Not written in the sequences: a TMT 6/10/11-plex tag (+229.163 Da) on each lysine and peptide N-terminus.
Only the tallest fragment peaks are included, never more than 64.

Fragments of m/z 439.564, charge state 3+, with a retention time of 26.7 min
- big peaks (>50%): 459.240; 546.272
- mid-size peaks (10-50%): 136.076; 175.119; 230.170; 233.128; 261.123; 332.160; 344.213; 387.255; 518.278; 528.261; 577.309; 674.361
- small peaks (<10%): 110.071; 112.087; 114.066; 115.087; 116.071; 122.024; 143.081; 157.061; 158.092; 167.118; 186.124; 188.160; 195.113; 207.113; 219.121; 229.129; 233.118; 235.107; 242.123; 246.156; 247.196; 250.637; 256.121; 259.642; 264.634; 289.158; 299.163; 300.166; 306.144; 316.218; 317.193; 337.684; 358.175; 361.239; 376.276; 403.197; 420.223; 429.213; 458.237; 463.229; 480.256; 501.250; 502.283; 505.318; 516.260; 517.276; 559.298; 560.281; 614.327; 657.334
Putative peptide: NDSPPPYAAR
How sure: 0.99
Also possible: none
Elemental formula: C55[13C]4H90N15[15N]O18 | Theoretical neutral mass: 1315.6724 Da | Matched intensity: 85% | Bond coverage: 9 of 9 | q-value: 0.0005 | Source protein: Oil body-associated protein 1A (KIW84_052913, A0A9D4WRN6) | Residues: 227-236 | Taxon: Pisum sativum | Residues the ladder does not order: none
Peak labels:
immonium R-NH3 112.087
internal AA-CO 115.087
immonium Y 136.076
internal AA 143.081
y1-NH3 158.092
internal PP-CO 167.118
y1 175.119
internal PP 195.113
internal YA-CO 207.113
y2-NH3 229.129
whole tag 230.170
internal PY-CO 233.128
internal YA 235.107
y2 246.156
internal PY 261.123
y5^2 289.158
y3-NH3 300.166
internal YAA 306.144
a1 316.218
y3 317.193
internal PYA 332.160
y6^2 337.684
b1 344.213
internal PPY 358.175
internal PYAA 403.197
internal PPYA 429.213
b2 459.240
y4-NH3 463.229
y4 480.256
a3 518.278
b3-H2O 528.261
b3 546.272
y5-NH3 560.281
y5 577.309
y6-NH3 657.334
y6 674.361

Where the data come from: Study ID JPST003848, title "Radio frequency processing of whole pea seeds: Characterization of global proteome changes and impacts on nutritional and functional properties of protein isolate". Source organism: Lathyrus oleraceus subsp. oleraceus. Sample conditions: material: seed protein isolate. The sample was digested using trypsin. The mass spectrometer used was Q Exactive, with HCD as the fragmentation method.